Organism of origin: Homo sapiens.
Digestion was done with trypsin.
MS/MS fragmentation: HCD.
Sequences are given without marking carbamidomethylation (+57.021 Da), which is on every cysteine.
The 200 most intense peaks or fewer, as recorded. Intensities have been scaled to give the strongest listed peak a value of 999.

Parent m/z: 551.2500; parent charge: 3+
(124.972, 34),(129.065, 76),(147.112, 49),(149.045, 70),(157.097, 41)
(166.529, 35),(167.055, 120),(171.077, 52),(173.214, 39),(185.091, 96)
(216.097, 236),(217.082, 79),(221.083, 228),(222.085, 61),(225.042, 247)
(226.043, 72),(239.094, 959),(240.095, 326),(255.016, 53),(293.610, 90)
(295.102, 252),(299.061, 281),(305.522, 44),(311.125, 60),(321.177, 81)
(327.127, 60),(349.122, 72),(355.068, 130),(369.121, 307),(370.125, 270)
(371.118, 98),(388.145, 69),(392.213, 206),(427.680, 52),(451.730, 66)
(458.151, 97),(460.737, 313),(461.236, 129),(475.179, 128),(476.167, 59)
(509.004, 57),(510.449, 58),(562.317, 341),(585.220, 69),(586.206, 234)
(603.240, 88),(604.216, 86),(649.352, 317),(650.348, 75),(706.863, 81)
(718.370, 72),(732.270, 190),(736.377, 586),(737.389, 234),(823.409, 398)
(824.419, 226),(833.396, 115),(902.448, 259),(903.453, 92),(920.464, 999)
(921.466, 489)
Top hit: TN(+0.98)GDSQQPSSSGLASSK
Conf.: 0.75
Other contenders: TNGDSQ(+0.98)QPSSSGLASSK - 0.10; TNGDSQQ(+0.98)PSSSGLASSK - 0.10
Localization is not certain.
Organism: Homo sapiens
Peak identities, assuming the first: 147.112 = y1, 157.097 = int. PS-CO, 185.091 = int. PS, 216.097 = int. SQ, 217.082 = b2, 321.177 = y3, 371.118 = b4-H2O, 388.145 = int. GDSQ, 392.213 = y4, 451.730 = y10-H2O^2, 458.151 = b5-H2O, 460.737 = y10^2, 461.236 = y10^2 M+1, 476.167 = b5, 562.317 = y6, 586.206 = b6-H2O, 604.216 = b6, 649.352 = y7, 718.370 = y8-H2O, 732.270 = b7, 736.377 = y8, 823.409 = y9, 824.419 = y9 M+1, 902.448 = y10-H2O, 903.453 = y10-H2O M+1, 920.464 = y10, 921.466 = y10 M+1